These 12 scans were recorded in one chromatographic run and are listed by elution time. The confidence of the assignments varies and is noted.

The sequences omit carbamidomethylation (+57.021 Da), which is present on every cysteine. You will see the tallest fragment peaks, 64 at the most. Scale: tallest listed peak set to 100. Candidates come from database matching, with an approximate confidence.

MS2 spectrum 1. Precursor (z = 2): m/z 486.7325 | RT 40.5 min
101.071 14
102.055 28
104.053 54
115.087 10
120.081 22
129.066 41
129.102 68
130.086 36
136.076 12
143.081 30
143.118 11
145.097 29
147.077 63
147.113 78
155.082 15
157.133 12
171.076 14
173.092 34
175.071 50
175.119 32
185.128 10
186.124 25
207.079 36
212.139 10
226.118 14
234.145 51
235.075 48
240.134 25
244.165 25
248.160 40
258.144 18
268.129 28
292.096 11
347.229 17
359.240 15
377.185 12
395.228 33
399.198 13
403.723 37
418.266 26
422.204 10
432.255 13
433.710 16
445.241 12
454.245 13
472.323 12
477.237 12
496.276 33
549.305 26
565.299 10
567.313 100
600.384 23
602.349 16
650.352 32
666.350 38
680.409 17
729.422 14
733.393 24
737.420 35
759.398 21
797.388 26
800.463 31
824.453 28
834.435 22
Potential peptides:
1) SSMTM[Oxidation]ALSK at M+1 60%
2) SSM[Oxidation]TMALSK at M+1 35%
Too few site-determining ions to place the modification firmly.
Peaks accounted for (first sequence): 147.113 (y1) | 234.145 (y2) | 347.229 (y3) | 418.266 (y4) | 565.299 (y5) | 666.350 (y6) | 797.388 (y7) | 399.198 (y7 2+) | 175.071 (b2) | 129.102 (y1-H2O) | 130.086 (y1-NH3) | 602.349 (y6-CH4SO) | 733.393 (y7-CH4SO) | 433.710 (y8-H2O 2+) | 147.077 (a2) | 104.053 (imm M)

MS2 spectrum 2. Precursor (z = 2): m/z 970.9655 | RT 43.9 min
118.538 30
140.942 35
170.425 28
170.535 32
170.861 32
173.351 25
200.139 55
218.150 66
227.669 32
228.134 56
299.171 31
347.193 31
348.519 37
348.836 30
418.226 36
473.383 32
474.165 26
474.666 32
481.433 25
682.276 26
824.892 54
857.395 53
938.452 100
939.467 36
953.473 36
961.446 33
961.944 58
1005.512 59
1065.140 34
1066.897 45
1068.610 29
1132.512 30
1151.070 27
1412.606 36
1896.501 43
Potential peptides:
1) NLAGTAQQM[Oxidation]ANDKYAEAK at M+1 85%
Peaks accounted for: 218.150 (y2) | 347.193 (y3) | 418.226 (y4) | 938.452 (y8) | 228.134 (b2) | 299.171 (b3) | 200.139 (a2) | 961.446 (p-H2O 2+) | 961.944 (p-NH3 2+)

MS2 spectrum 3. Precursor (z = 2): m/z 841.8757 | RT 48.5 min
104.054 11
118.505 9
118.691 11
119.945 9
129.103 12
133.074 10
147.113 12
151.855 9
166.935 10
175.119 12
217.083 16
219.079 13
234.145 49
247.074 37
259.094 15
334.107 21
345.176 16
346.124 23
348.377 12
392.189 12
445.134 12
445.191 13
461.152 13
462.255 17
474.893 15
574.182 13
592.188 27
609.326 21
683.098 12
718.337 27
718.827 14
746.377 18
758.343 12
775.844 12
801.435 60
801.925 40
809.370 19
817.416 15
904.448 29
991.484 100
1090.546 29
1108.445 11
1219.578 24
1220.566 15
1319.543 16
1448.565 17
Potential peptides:
1) MDSEEVSSAHFVESK at M+1 99%
Peaks accounted for: 147.113 (y1) | 234.145 (y2) | 462.255 (y4) | 609.326 (y5) | 746.377 (y6) | 817.416 (y7) | 904.448 (y8) | 991.484 (y9) | 1090.546 (y10) | 1219.578 (y11) | 718.337 (y13 2+) | 775.844 (y14 2+) | 247.074 (b2) | 334.107 (b3) | 592.188 (b5) | 1319.543 (b12) | 129.103 (y1-H2O) | 345.176 (y3-H2O) | 445.134 (b4-H2O) | 574.182 (b5-H2O) | 219.079 (a2) | 217.083 (int(SE)) | 259.094 (int(EE)) | 346.124 (int(SEE)) | 445.191 (int(SEEV)) | 461.152 (int(DSEE)) | 104.054 (imm M)

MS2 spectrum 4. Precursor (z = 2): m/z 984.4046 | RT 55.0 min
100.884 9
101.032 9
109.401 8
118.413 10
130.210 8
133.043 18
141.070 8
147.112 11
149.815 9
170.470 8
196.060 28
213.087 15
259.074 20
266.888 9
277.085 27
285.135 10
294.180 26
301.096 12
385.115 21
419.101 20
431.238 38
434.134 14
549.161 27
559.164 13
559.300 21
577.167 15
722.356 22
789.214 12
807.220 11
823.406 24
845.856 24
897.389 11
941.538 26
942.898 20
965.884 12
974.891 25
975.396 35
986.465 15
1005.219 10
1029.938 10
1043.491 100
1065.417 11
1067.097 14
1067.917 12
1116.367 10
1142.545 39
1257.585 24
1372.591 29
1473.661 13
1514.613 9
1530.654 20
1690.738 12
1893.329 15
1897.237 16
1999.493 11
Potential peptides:
1) EM[Oxidation]CGTDDVGYTYQHFK at M+1 99%
Peaks accounted for: 147.112 (y1) | 294.180 (y2) | 431.238 (y3) | 559.300 (y4) | 722.356 (y5) | 823.406 (y6) | 986.465 (y7) | 1043.491 (y8) | 1142.545 (y9) | 1257.585 (y10) | 1473.661 (y12) | 845.856 (y14 2+) | 277.085 (b2) | 213.087 (b2-CH4SO) | 259.074 (b2-H2O) | 419.101 (b3-H2O) | 577.167 (b5-H2O) | 807.220 (b7-H2O) | 974.891 (p-H2O 2+) | 285.135 (int(HF)) | 434.134 (int(CGTD)) | 133.043 (imm C(cam)) | 975.396 (p-H2O 2+ iso1)

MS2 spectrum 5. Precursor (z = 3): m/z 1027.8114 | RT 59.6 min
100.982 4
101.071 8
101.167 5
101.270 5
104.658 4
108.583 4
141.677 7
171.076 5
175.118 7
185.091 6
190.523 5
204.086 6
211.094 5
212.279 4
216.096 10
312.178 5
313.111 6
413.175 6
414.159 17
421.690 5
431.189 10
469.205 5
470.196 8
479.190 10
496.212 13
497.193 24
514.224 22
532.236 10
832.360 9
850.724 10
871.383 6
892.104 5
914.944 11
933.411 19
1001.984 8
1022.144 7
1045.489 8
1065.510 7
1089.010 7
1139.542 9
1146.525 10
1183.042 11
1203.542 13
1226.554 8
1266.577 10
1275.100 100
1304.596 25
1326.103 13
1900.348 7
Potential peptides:
1) QSNTTPSSTSSSSPASGLVTGNVTSTSMNHR at M+1 99%
Peaks accounted for: 175.118 (y1) | 312.178 (y2) | 832.360 (y7) | 933.411 (y8) | 1146.525 (y10) | 1203.542 (y11) | 1304.596 (y12) | 914.944 (y18 2+) | 1001.984 (y20 2+) | 1045.489 (y21 2+) | 1089.010 (y22 2+) | 1139.542 (y23 2+) | 1183.042 (y24 2+) | 1226.554 (y25 2+) | 1275.100 (y26 2+) | 216.096 (b2) | 431.189 (b4) | 532.236 (b5) | 1266.577 (y26-NH3 2+) | 313.111 (b3-NH3) | 413.175 (b4-H2O) | 414.159 (b4-NH3) | 514.224 (b5-H2O) | 101.071 (a1) | 185.091 (int(PS))

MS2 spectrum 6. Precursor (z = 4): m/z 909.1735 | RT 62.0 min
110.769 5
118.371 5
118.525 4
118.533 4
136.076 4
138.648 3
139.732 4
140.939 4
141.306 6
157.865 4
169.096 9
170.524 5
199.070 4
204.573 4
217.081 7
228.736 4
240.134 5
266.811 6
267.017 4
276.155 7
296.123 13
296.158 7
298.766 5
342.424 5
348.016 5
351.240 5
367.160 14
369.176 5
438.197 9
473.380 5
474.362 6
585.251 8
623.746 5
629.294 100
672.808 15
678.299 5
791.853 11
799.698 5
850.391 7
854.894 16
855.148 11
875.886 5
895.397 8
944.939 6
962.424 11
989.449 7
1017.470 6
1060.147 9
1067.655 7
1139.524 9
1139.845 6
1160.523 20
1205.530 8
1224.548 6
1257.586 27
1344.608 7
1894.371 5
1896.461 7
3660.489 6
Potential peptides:
1) ESPAAESEVSTVSEEKDTEVIASPPTPAEHHDEK at M+1 60%
Peaks accounted for: 276.155 (y2) | 962.424 (y8) | 1160.523 (y10) | 1257.586 (y11) | 629.294 (y11 2+) | 1344.608 (y12) | 672.808 (y12 2+) | 1139.524 (y32 3+) | 854.894 (y32 4+) | 217.081 (b2) | 585.251 (b6) | 199.070 (b2-H2O) | 296.123 (b3-H2O) | 367.160 (b4-H2O) | 438.197 (b5-H2O) | 169.096 (int(PA)) | 240.134 (int(PAA)) | 296.158 (int(PPT)) | 369.176 (int(PAAE)) | 855.148 (y32 4+ iso1)

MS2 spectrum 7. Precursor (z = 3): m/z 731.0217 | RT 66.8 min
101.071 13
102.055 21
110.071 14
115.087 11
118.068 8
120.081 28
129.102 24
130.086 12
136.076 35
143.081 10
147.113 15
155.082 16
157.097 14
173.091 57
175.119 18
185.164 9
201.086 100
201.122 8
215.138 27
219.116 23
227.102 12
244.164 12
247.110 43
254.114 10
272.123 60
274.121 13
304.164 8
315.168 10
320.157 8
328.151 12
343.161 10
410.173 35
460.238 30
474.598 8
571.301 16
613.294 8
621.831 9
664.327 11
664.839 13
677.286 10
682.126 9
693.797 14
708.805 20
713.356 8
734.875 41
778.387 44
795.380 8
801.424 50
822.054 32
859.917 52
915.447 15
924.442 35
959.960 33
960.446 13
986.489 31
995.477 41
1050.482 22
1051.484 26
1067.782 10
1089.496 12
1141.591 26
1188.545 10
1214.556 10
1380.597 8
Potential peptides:
1) AEAAEYSPETPKDPLSPMTR at M+1 99%
Peaks accounted for: 175.119 (y1) | 801.424 (y7) | 1141.591 (y10) | 571.301 (y10 2+) | 621.831 (y11 2+) | 734.875 (y13 2+) | 778.387 (y14 2+) | 859.917 (y15 2+) | 924.442 (y16 2+) | 959.960 (y17 2+) | 995.477 (y18 2+) | 201.086 (b2) | 272.123 (b3) | 343.161 (b4) | 915.447 (y16-H2O 2+) | 1051.484 (y19-NH3 2+) | 254.114 (b3-H2O) | 173.091 (a2) | 115.087 (int(AA-CO)) | 143.081 (int(AA)) | 201.122 (int(LS)) | 227.102 (int(PE)) | 328.151 (int(PET)) | 102.055 (imm E) | 136.076 (imm Y)

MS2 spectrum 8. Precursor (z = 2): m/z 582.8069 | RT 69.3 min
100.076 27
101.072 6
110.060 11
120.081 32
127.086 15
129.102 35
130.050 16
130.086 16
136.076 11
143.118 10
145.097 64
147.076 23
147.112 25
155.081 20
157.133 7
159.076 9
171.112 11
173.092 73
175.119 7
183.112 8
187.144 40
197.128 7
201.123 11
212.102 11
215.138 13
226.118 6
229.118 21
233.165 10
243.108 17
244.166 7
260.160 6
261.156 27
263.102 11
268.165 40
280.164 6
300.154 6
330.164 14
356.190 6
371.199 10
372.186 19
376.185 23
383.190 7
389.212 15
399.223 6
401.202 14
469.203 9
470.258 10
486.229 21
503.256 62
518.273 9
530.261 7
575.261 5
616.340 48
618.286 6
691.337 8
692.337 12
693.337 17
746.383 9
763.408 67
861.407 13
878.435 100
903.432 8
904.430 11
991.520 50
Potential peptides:
1) ATLDFLNQNK at M+1 99%
Peaks accounted for: 147.112 (y1) | 261.156 (y2) | 389.212 (y3) | 503.256 (y4) | 616.340 (y5) | 763.408 (y6) | 878.435 (y7) | 991.520 (y8) | 173.092 (b2) | 401.202 (b4) | 129.102 (y1-H2O) | 130.086 (y1-NH3) | 372.186 (y3-NH3) | 486.229 (y4-NH3) | 746.383 (y6-NH3) | 861.407 (y7-NH3) | 155.081 (b2-H2O) | 268.165 (b3-H2O) | 383.190 (b4-H2O) | 530.261 (b5-H2O) | 145.097 (a2) | 187.144 (int(TL-CO)) | 197.128 (int(TL-H2O)) | 201.123 (int(LD-CO)) | 215.138 (int(TL)) | 229.118 (int(LD)) | 243.108 (int(NQ)) | 263.102 (int(DF)) | 330.164 (int(TLD)) | 356.190 (int(LNQ)) | 376.185 (int(LDF)) | 101.072 (imm Q) | 120.081 (imm F)

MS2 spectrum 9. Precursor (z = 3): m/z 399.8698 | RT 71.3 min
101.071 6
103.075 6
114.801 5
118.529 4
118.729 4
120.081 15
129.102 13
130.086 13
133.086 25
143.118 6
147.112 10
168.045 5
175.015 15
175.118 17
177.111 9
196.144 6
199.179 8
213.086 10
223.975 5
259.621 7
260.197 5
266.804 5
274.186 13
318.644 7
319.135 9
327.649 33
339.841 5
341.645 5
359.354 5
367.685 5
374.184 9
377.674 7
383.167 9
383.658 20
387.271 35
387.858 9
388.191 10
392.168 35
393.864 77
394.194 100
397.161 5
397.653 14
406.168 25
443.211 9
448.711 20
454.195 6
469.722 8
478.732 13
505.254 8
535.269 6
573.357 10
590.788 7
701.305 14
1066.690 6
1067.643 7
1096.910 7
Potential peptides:
1) QIAAPYELVR plus a calcium ion in place of two protons (+37.947 Da), site not determined 90%
Peaks accounted for: 175.118 (y1) | 274.186 (y2) | 387.271 (y3) | 443.211 (y7 2+) | 478.732 (y8 2+) | 535.269 (y9 2+) | 469.722 (y8-H2O 2+) | 101.071 (a1) | 393.864 (p-H2O 3+) | 394.194 (p-NH3 3+)

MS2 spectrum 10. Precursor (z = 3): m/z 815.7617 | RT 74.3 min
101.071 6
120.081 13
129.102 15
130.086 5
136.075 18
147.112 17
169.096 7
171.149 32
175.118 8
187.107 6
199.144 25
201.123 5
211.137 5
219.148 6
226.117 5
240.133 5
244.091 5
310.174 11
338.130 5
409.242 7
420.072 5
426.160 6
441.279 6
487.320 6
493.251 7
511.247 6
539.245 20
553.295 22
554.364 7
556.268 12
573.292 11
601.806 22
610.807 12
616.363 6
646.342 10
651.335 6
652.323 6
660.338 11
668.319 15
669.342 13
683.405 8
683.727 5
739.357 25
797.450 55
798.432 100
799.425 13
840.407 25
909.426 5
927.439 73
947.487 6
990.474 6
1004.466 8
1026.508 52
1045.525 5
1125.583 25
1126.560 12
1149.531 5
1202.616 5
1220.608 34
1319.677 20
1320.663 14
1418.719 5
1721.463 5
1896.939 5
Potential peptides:
1) VVNKIEYTDTGVVVSTADGSVYK at M+1 99%
Peaks accounted for: 147.112 (y1) | 310.174 (y2) | 409.242 (y3) | 553.295 (y5) | 668.319 (y6) | 739.357 (y7) | 840.407 (y8) | 927.439 (y9) | 1026.508 (y10) | 1125.583 (y11) | 199.144 (b2) | 441.279 (b4) | 554.364 (b5) | 683.405 (b6) | 1220.608 (b11) | 610.807 (b11 2+) | 1319.677 (b12) | 660.338 (b12 2+) | 129.102 (y1-H2O) | 130.086 (y1-NH3) | 909.426 (y9-H2O) | 1045.525 (b9-NH3) | 573.292 (b10-H2O 2+) | 601.806 (b11-H2O 2+) | 651.335 (b12-H2O 2+) | 171.149 (a2) | 169.096 (int(VS-H2O)) | 187.107 (int(VS)) | 244.091 (int(ADG)) | 136.075 (imm Y)

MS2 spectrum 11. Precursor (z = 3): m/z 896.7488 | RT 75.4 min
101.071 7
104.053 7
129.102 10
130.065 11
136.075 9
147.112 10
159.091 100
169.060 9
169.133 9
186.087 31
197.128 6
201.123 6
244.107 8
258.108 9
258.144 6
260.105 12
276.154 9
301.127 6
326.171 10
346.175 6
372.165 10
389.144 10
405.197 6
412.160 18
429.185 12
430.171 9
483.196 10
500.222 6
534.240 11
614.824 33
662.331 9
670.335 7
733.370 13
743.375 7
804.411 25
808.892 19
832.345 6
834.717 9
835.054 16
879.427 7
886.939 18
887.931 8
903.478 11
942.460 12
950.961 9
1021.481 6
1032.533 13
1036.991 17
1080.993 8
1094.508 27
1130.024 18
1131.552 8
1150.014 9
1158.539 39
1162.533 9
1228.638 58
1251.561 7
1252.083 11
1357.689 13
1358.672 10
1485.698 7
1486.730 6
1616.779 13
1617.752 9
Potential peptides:
1) ANWGADGDQGVMQEPVEVAAKEEEK at M+1 99%
Peaks accounted for: 147.112 (y1) | 276.154 (y2) | 405.197 (y3) | 534.240 (y4) | 662.331 (y5) | 733.370 (y6) | 804.411 (y7) | 903.478 (y8) | 1228.638 (y11) | 614.824 (y11 2+) | 1357.689 (y12) | 743.375 (y13 2+) | 1616.779 (y14) | 808.892 (y14 2+) | 886.939 (y16 2+) | 950.961 (y17 2+) | 1036.991 (y19 2+) | 1094.508 (y20 2+) | 1130.024 (y21 2+) | 1158.539 (y22 2+) | 1251.561 (y23 2+) | 834.717 (y23 3+) | 186.087 (b2) | 372.165 (b3) | 429.185 (b4) | 500.222 (b5) | 129.102 (y1-H2O) | 258.144 (y2-H2O) | 670.335 (y12-H2O 2+) | 942.460 (y17-NH3 2+) | 1150.014 (y22-NH3 2+) | 169.060 (b2-NH3) | 412.160 (b4-NH3) | 483.196 (b5-NH3) | 169.133 (int(PV-CO)) | 197.128 (int(PV)) | 244.107 (int(WG)) | 258.108 (int(QE)) | 260.105 (int(MQ)) | 301.127 (int(NW)) | 326.171 (int(EPV)) | 430.171 (int(WGAD)) | 101.071 (imm Q) | 104.053 (imm M) | 159.091 (imm W) | 835.054 (y23 3+ iso1)

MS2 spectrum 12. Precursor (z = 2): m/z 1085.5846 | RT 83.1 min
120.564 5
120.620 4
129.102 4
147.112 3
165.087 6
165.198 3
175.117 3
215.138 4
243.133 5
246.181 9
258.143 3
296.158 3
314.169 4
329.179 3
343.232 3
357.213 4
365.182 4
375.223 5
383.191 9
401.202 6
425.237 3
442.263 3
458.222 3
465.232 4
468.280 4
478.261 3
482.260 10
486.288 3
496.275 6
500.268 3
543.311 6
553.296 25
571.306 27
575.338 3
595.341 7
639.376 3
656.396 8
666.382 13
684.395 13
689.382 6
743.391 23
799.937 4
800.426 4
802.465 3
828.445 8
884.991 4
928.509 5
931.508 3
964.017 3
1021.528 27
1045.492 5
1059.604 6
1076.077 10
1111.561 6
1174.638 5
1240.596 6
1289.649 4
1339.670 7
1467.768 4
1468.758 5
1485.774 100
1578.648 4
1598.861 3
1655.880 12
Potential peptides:
1) ELASLGIPVDDKEINSIEVK at M+1 99%
Peaks accounted for: 147.112 (y1) | 246.181 (y2) | 375.223 (y3) | 575.338 (y5) | 689.382 (y6) | 802.465 (y7) | 931.508 (y8) | 1059.604 (y9) | 1174.638 (y10) | 1289.649 (y11) | 1485.774 (y13) | 743.391 (y13 2+) | 1598.861 (y14) | 799.937 (y14 2+) | 1655.880 (y15) | 828.445 (y15 2+) | 884.991 (y16 2+) | 928.509 (y17 2+) | 964.017 (y18 2+) | 243.133 (b2) | 314.169 (b3) | 401.202 (b4) | 571.306 (b6) | 684.395 (b7) | 129.102 (y1-H2O) | 357.213 (y3-H2O) | 1467.768 (y13-H2O) | 1468.758 (y13-NH3) | 296.158 (b3-H2O) | 383.191 (b4-H2O) | 496.275 (b5-H2O) | 553.296 (b6-H2O) | 666.382 (b7-H2O) | 215.138 (a2) | 543.311 (a6) | 656.396 (a7) | 1076.077 (p-H2O 2+) | 258.143 (int(KE)) | 329.179 (int(ASLG)) | 425.237 (int(IPVD)) | 458.222 (int(VDDK))

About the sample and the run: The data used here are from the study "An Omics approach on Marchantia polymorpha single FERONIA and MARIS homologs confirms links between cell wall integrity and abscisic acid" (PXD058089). Origin (species): Marchantia polymorpha. Sample details: run type: fraction series; material: thallus with rhizoids; pooled conditions: Tak-1, Tak-2, Mpfer-1, Mpmri-1; extract: strong cation exchange fractionation; fraction: SCX fraction 6. enzyme=trypsin. Setup: Q Exactive Plus, HCD.